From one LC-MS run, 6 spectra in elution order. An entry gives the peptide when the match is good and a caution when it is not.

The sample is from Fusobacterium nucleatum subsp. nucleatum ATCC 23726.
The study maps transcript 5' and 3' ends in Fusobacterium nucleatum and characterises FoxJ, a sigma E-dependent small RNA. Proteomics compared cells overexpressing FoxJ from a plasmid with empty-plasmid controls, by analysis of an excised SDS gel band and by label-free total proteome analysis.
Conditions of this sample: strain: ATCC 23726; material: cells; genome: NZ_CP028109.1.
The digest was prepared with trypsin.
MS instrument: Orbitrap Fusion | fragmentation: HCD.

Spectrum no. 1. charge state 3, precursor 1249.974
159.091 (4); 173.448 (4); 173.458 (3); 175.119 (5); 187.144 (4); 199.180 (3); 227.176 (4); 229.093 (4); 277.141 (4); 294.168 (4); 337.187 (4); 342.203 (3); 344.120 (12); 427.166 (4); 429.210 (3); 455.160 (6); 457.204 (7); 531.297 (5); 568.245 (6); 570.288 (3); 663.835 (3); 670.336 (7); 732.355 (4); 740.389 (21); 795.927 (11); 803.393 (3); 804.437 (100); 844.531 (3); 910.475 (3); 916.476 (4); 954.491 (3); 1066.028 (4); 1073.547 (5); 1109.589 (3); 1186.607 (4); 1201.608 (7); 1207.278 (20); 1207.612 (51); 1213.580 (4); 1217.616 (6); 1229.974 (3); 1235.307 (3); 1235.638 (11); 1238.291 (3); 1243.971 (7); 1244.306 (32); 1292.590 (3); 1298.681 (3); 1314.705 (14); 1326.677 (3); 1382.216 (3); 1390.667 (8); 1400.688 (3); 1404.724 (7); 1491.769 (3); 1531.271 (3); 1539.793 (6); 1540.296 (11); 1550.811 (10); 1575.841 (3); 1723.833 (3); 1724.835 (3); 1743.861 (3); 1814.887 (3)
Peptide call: (pyro)-QLGMTRPAFGGNLMATIVSPDHRPQMATVRPGVMK [good, 90%]
Calculated mass: 3746.8994 Da; Intensity explained: 45%; Backbone bonds with an ion: 9 of 34
Fragment annotation:
159.091 (4) [?]; 173.448 (4) [?]; 173.458 (3) [?]; 175.119 (5) [?]; 187.144 (4) [?]; 199.180 (3) [?]; 227.176 (4) [?]; 229.093 (4) [int(GGN)]; 277.141 (4) [?]; 294.168 (4) [int(HR)]; 337.187 (4) [?]; 342.203 (3) [?]; 344.120 (12) [?]; 427.166 (4) [?]; 429.210 (3) [?]; 455.160 (6) [?]; 457.204 (7) [?]; 531.297 (5) [y5+]; 568.245 (6) [?]; 570.288 (3) [?]; 663.835 (3) [b13++]; 670.336 (7) [b6+]; 732.355 (4) [?]; 740.389 (21) [?]; 795.927 (11) [y14-NH3++]; 803.393 (3) [?]; 804.437 (100) [y14++]; 844.531 (3) [?]; 910.475 (3) [y16++]; 916.476 (4) [?]; 954.491 (3) [?]; 1066.028 (4) [?]; 1073.547 (5) [?]; 1109.589 (3) [?]; 1186.607 (4) [?]; 1201.608 (7) [?]; 1207.278 (20) [?]; 1207.612 (51) [?]; 1213.580 (4) [b12+]; 1217.616 (6) [b23++]; 1229.974 (3) [?]; 1235.307 (3) [?]; 1235.638 (11) [?]; 1238.291 (3) [?]; 1243.971 (7) [prec-H2O+++]; 1244.306 (32) [prec-NH3+++]; 1292.590 (3) [?]; 1298.681 (3) [?]; 1314.705 (14) [y12+]; 1326.677 (3) [b13+]; 1382.216 (3) [y26++]; 1390.667 (8) [?]; 1400.688 (3) [?]; 1404.724 (7) [?]; 1491.769 (3) [?]; 1531.271 (3) [b29++]; 1539.793 (6) [y29++]; 1540.296 (11) [y29++ iso1]; 1550.811 (10) [?]; 1575.841 (3) [?]; 1723.833 (3) [?]; 1724.835 (3) [?]; 1743.861 (3) [?]; 1814.887 (3) [?]

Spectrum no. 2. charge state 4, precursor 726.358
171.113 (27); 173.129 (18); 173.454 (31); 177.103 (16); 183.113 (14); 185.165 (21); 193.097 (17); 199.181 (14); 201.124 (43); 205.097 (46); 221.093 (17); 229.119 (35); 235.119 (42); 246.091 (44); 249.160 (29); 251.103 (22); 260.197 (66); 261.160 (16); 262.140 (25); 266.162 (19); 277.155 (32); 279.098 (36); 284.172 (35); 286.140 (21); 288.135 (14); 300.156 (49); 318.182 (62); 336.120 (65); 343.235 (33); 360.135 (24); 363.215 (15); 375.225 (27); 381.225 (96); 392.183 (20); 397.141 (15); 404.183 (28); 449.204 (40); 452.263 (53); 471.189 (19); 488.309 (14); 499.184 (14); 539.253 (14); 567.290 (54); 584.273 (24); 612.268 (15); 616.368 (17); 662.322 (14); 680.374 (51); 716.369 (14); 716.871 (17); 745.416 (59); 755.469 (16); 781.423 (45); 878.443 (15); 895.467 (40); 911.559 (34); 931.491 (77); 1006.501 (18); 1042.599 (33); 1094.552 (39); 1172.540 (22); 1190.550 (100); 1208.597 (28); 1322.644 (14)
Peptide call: FGIVEGLM(ox)TTIHAYTNDQNTLDAPHK [good, 90%]
Calculated mass: 2901.3967 Da; Intensity explained: 31%; Backbone bonds with an ion: 9 of 25
Fragment annotation:
171.113 (27) [?]; 173.129 (18) [?]; 173.454 (31) [?]; 177.103 (16) [a2+]; 183.113 (14) [?]; 185.165 (21) [?]; 193.097 (17) [?]; 199.181 (14) [?]; 201.124 (43) [?]; 205.097 (46) [b2+]; 221.093 (17) [?]; 229.119 (35) [?]; 235.119 (42) [?]; 246.091 (44) [?]; 249.160 (29) [?]; 251.103 (22) [?]; 260.197 (66) [?]; 261.160 (16) [?]; 262.140 (25) [?]; 266.162 (19) [y2-H2O+]; 277.155 (32) [?]; 279.098 (36) [?]; 284.172 (35) [y2+]; 286.140 (21) [int(VEG)]; 288.135 (14) [?]; 300.156 (49) [int(EGL)]; 318.182 (62) [b3+]; 336.120 (65) [?]; 343.235 (33) [?]; 360.135 (24) [?]; 363.215 (15) [y3-H2O+]; 375.225 (27) [?]; 381.225 (96) [y3+]; 392.183 (20) [?]; 397.141 (15) [?]; 404.183 (28) [?]; 449.204 (40) [?]; 452.263 (53) [y4+]; 471.189 (19) [?]; 488.309 (14) [?]; 499.184 (14) [?]; 539.253 (14) [?]; 567.290 (54) [y5+]; 584.273 (24) [?]; 612.268 (15) [?]; 616.368 (17) [?]; 662.322 (14) [?]; 680.374 (51) [y6+]; 716.369 (14) [?]; 716.871 (17) [?]; 745.416 (59) [?]; 755.469 (16) [?]; 781.423 (45) [y7+]; 878.443 (15) [y8-NH3+]; 895.467 (40) [y8+]; 911.559 (34) [?]; 931.491 (77) [?]; 1006.501 (18) [y9-NH3+]; 1042.599 (33) [?]; 1094.552 (39) [?]; 1172.540 (22) [?]; 1190.550 (100) [?]; 1208.597 (28) [?]; 1322.644 (14) [?]

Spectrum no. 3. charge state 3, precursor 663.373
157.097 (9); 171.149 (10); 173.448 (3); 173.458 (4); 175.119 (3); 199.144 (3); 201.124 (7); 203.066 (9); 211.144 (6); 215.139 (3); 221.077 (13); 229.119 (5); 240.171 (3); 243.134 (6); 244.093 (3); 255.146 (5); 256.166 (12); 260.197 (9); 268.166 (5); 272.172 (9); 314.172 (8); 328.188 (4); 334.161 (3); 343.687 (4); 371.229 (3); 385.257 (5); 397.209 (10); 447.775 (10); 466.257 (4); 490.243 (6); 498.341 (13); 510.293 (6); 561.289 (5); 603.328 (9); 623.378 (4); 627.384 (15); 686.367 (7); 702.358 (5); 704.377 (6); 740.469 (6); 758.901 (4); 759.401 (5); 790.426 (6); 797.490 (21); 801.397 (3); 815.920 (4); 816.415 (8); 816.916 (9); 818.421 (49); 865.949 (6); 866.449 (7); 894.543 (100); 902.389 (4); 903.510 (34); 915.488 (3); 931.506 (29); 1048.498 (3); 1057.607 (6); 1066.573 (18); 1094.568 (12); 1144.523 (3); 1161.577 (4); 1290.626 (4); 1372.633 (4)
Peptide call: RTMTLTNLYPGIEILPR [firm, 99%]
Calculated mass: 1987.0925 Da; Intensity explained: 70%; Backbone bonds with an ion: 13 of 16
Fragment annotation:
157.097 (9) [?]; 171.149 (10) [?]; 173.448 (3) [?]; 173.458 (4) [?]; 175.119 (3) [y1+]; 199.144 (3) [?]; 201.124 (7) [?]; 203.066 (9) [?]; 211.144 (6) [int(LP)]; 215.139 (3) [int(TL)]; 221.077 (13) [?]; 229.119 (5) [?]; 240.171 (3) [?]; 243.134 (6) [int(IE)]; 244.093 (3) [?]; 255.146 (5) [y2-NH3+]; 256.166 (12) [?]; 260.197 (9) [?]; 268.166 (5) [int(PGI)]; 272.172 (9) [y2+]; 314.172 (8) [?]; 328.188 (4) [?]; 334.161 (3) [?]; 343.687 (4) [b6-H2O++]; 371.229 (3) [?]; 385.257 (5) [y3+]; 397.209 (10) [int(PGIE)]; 447.775 (10) [y8++]; 466.257 (4) [b8++]; 490.243 (6) [b4+]; 498.341 (13) [y4+]; 510.293 (6) [int(PGIEI)]; 561.289 (5) [?]; 603.328 (9) [b5+]; 623.378 (4) [int(PGIEIL)]; 627.384 (15) [y5+]; 686.367 (7) [b6-H2O+]; 702.358 (5) [?]; 704.377 (6) [b6+]; 740.469 (6) [y6+]; 758.901 (4) [?]; 759.401 (5) [?]; 790.426 (6) [a7+]; 797.490 (21) [y7+]; 801.397 (3) [b7-NH3+]; 815.920 (4) [?]; 816.415 (8) [?]; 816.916 (9) [?]; 818.421 (49) [b7+]; 865.949 (6) [?]; 866.449 (7) [?]; 894.543 (100) [y8+]; 902.389 (4) [?]; 903.510 (34) [a8+]; 915.488 (3) [?]; 931.506 (29) [b8+]; 1048.498 (3) [?]; 1057.607 (6) [y9+]; 1066.573 (18) [a9+]; 1094.568 (12) [b9+]; 1144.523 (3) [?]; 1161.577 (4) [?]; 1290.626 (4) [?]; 1372.633 (4) [?]

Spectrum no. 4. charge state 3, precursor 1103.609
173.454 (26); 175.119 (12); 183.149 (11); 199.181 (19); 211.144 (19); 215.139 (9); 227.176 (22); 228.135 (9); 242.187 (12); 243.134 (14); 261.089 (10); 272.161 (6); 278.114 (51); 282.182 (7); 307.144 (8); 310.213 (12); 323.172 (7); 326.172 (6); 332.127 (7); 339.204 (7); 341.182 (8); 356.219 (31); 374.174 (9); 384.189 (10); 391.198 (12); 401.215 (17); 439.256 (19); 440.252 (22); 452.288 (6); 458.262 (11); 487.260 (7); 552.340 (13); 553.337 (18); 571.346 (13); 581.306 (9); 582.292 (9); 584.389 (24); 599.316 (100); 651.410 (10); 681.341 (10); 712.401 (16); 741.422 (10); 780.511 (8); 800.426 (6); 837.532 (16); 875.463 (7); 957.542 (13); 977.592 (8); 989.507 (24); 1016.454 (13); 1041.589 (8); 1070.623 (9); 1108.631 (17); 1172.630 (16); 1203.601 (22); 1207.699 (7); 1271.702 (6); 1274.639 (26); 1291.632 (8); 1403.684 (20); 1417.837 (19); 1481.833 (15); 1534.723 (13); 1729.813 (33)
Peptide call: YNLKPLVEIVATGTGGVDPLVMGM(ox)GPVPAIRK [good, 85%]; alternatively none of these [speculative, 15%]
Calculated mass: 3307.8036 Da; Intensity explained: 46%; Backbone bonds with an ion: 11 of 31
Fragment annotation:
173.454 (26) [?]; 175.119 (12) [?]; 183.149 (11) [?]; 199.181 (19) [?]; 211.144 (19) [?]; 215.139 (9) [?]; 227.176 (22) [?]; 228.135 (9) [?]; 242.187 (12) [?]; 243.134 (14) [?]; 261.089 (10) [b2-NH3+]; 272.161 (6) [int(VAT)]; 278.114 (51) [b2+]; 282.182 (7) [int(PAI)]; 307.144 (8) [?]; 310.213 (12) [int(PLV)]; 323.172 (7) [?]; 326.172 (6) [int(DPL)]; 332.127 (7) [?]; 339.204 (7) [?]; 341.182 (8) [?]; 356.219 (31) [?]; 374.174 (9) [b3-NH3+]; 384.189 (10) [?]; 391.198 (12) [b3+]; 401.215 (17) [?]; 439.256 (19) [int(PLVE)]; 440.252 (22) [?]; 452.288 (6) [?]; 458.262 (11) [?]; 487.260 (7) [?]; 552.340 (13) [int(PLVEI)]; 553.337 (18) [?]; 571.346 (13) [?]; 581.306 (9) [?]; 582.292 (9) [?]; 584.389 (24) [y5+]; 599.316 (100) [b5-NH3+]; 651.410 (10) [int(PLVEIV)]; 681.341 (10) [?]; 712.401 (16) [b6-NH3+]; 741.422 (10) [y14++]; 780.511 (8) [y7+]; 800.426 (6) [?]; 837.532 (16) [y8+]; 875.463 (7) [?]; 957.542 (13) [b8+]; 977.592 (8) [y10-CH4SO+]; 989.507 (24) [?]; 1016.454 (13) [?]; 1041.589 (8) [y10+]; 1070.623 (9) [b9+]; 1108.631 (17) [y11-CH4SO+]; 1172.630 (16) [y11+]; 1203.601 (22) [?]; 1207.699 (7) [y12-CH4SO+]; 1271.702 (6) [y12+]; 1274.639 (26) [?]; 1291.632 (8) [?]; 1403.684 (20) [?]; 1417.837 (19) [y14-CH4SO+]; 1481.833 (15) [y14+]; 1534.723 (13) [?]; 1729.813 (33) [?]

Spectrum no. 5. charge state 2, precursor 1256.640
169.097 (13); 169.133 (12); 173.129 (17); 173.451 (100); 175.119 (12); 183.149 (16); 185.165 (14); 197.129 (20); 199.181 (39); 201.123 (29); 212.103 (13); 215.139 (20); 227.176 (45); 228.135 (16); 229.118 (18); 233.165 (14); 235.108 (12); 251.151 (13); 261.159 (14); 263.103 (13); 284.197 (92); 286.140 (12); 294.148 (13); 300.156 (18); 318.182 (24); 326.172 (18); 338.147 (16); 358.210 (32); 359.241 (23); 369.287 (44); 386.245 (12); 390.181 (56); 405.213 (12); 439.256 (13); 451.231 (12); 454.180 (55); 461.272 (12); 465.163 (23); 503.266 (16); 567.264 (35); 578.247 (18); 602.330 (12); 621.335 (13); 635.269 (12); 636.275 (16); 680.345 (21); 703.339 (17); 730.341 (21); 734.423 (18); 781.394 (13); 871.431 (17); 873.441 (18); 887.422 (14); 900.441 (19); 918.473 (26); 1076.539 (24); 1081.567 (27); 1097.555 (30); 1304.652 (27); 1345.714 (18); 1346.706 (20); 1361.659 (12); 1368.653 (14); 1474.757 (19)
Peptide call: LLGIFSDDLGIDLGTSNTLIC(cam)M(ox)K [tentative, 45%]; alternatively ILGIFSDDLGIDLGTSNTLIC(cam)M(ox)K [tentative, 45%]
I/L variants: identical fragment masses.
Fragment annotation, taking the likeliest candidate:
169.097 (13) [?]; 169.133 (12) [?]; 173.129 (17) [?]; 173.451 (100) [?]; 175.119 (12) [?]; 183.149 (16) [?]; 185.165 (14) [?]; 197.129 (20) [?]; 199.181 (39) [a2+]; 201.123 (29) [?]; 212.103 (13) [?]; 215.139 (20) [?]; 227.176 (45) [b2+]; 228.135 (16) [?]; 229.118 (18) [?]; 233.165 (14) [?]; 235.108 (12) [?]; 251.151 (13) [?]; 261.159 (14) [?]; 263.103 (13) [?]; 284.197 (92) [b3+]; 286.140 (12) [int(DLG)]; 294.148 (13) [y2+]; 300.156 (18) [?]; 318.182 (24) [int(GIF)]; 326.172 (18) [?]; 338.147 (16) [?]; 358.210 (32) [?]; 359.241 (23) [?]; 369.287 (44) [?]; 386.245 (12) [?]; 390.181 (56) [y3-CH4SO+]; 405.213 (12) [int(GIFS)]; 439.256 (13) [?]; 451.231 (12) [?]; 454.180 (55) [y3+]; 461.272 (12) [?]; 465.163 (23) [int(FSDD)]; 503.266 (16) [y4-CH4SO+]; 567.264 (35) [y4+]; 578.247 (18) [?]; 602.330 (12) [?]; 621.335 (13) [?]; 635.269 (12) [?]; 636.275 (16) [?]; 680.345 (21) [y5+]; 703.339 (17) [?]; 730.341 (21) [?]; 734.423 (18) [?]; 781.394 (13) [y6+]; 871.431 (17) [?]; 873.441 (18) [?]; 887.422 (14) [?]; 900.441 (19) [?]; 918.473 (26) [y8-CH4SO+]; 1076.539 (24) [y10-CH4SO+]; 1081.567 (27) [?]; 1097.555 (30) [?]; 1304.652 (27) [y12-CH4SO+]; 1345.714 (18) [?]; 1346.706 (20) [?]; 1361.659 (12) [?]; 1368.653 (14) [y12+]; 1474.757 (19) [y14-CH4SO+]

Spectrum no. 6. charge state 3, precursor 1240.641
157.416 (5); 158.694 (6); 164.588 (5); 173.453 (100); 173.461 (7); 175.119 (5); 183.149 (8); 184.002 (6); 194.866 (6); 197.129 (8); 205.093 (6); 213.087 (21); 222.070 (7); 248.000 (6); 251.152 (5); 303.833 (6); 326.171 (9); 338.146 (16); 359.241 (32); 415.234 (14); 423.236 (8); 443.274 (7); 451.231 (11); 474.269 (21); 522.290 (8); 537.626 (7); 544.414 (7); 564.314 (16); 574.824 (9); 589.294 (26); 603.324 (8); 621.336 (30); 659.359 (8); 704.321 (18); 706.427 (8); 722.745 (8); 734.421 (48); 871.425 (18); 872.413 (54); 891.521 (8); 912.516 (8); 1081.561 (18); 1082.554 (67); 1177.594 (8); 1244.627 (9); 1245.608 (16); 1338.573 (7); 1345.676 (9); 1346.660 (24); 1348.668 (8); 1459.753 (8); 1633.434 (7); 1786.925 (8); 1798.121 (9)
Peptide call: EAHLLGIPVFAMIDTNVDPDLITYPIPANDDAIR [good, 90%]
Calculated mass: 3718.8916 Da; Intensity explained: 41%; Backbone bonds with an ion: 14 of 33
Fragment annotation:
157.416 (5) [?]; 158.694 (6) [?]; 164.588 (5) [?]; 173.453 (100) [?]; 173.461 (7) [?]; 175.119 (5) [y1+]; 183.149 (8) [?]; 184.002 (6) [?]; 194.866 (6) [?]; 197.129 (8) [?]; 205.093 (6) [?]; 213.087 (21) [?]; 222.070 (7) [?]; 248.000 (6) [?]; 251.152 (5) [?]; 303.833 (6) [?]; 326.171 (9) [int(PDL)]; 338.146 (16) [b3+]; 359.241 (32) [y3+]; 415.234 (14) [int(PVFA)]; 423.236 (8) [a4+]; 443.274 (7) [?]; 451.231 (11) [b4+]; 474.269 (21) [y4+]; 522.290 (8) [?]; 537.626 (7) [?]; 544.414 (7) [?]; 564.314 (16) [b5+]; 574.824 (9) [b11++]; 589.294 (26) [y5+]; 603.324 (8) [b6-H2O+]; 621.336 (30) [b6+]; 659.359 (8) [int(PVFAMI)]; 704.321 (18) [?]; 706.427 (8) [a7+]; 722.745 (8) [?]; 734.421 (48) [b7+]; 871.425 (18) [y8+]; 872.413 (54) [?]; 891.521 (8) [?]; 912.516 (8) [?]; 1081.561 (18) [y10+]; 1082.554 (67) [?]; 1177.594 (8) [?]; 1244.627 (9) [y11+]; 1245.608 (16) [?]; 1338.573 (7) [?]; 1345.676 (9) [y12+]; 1346.660 (24) [?]; 1348.668 (8) [?]; 1459.753 (8) [?]; 1633.434 (7) [?]; 1786.925 (8) [y33-H2O++]; 1798.121 (9) [?]